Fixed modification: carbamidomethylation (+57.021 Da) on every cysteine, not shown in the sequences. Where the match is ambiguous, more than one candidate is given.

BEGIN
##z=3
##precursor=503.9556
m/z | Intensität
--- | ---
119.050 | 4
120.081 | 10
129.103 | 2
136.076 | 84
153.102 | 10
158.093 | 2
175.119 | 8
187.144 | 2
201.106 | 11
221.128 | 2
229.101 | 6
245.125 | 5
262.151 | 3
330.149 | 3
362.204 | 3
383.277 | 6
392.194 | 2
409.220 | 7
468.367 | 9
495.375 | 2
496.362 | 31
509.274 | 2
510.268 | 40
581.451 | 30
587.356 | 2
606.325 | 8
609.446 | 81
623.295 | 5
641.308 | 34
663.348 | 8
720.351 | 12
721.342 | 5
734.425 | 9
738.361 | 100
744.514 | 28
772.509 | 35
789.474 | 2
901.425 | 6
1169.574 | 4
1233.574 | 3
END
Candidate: RLLILYPMTFSR
Match probability: 90%
Could also be: none close
Modifications: none | Formula: C71H116N18O16S | Theoretical neutral mass: 1508.8537 Da | Precursor error: -5.8 ppm | Cleavages seen: 9 of 11 | Order not fixed by the main ion series: R1-L3
Matched peaks:
Imm-F: 120.081
Imm-Y: 136.076
y1-NH3: 158.093
y1: 175.119
PM-CO internal: 201.106
PM internal: 229.101
y2-NH3: 245.125
y2: 262.151
PMT internal: 330.149
b3: 383.277
y3-NH3: 392.194
y3: 409.220
a4: 468.367
b4: 496.362
y4: 510.268
a5: 581.451
b5: 609.446
y5-H2O: 623.295
y5: 641.308
y6-H2O: 720.351
y6-NH3: 721.342
y6: 738.361
a6: 744.514
b6: 772.509
y7: 901.425

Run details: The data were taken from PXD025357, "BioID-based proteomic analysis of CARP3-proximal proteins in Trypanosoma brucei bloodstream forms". organism=Trypanosoma brucei. Sample conditions: material: cells; time: bloodstream form. The digest was prepared with trypsin. MS used: Q Exactive. Note that fragments of known charge are reported as if singly charged.